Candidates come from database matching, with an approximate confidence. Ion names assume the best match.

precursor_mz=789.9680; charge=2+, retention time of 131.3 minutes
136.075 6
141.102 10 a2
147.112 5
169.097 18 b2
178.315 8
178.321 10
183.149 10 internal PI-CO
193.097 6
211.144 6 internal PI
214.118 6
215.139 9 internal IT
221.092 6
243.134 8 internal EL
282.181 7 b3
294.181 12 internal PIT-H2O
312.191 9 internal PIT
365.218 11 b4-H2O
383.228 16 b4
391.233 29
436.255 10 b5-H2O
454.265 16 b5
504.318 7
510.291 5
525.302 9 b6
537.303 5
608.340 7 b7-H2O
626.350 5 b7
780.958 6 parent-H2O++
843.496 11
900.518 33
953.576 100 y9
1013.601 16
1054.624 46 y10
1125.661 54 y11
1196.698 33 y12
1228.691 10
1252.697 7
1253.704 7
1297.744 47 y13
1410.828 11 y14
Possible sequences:
- APITAATPELLAALAR - 0.90
Modifications: none
Precursor error: +4.7 ppm
Bonds covered: 6 of 15
Precursor neutral mass: 1577.921 Da
Residues the ladder does not order: A1-P2, P8-R16

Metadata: Sample conditions: organism: Homo sapiens; method: Orbitrap Fusion Lumos, trypsin digest, EThcD. Proteolysis was carried out with trypsin. MS2 fragmentation method: HCD.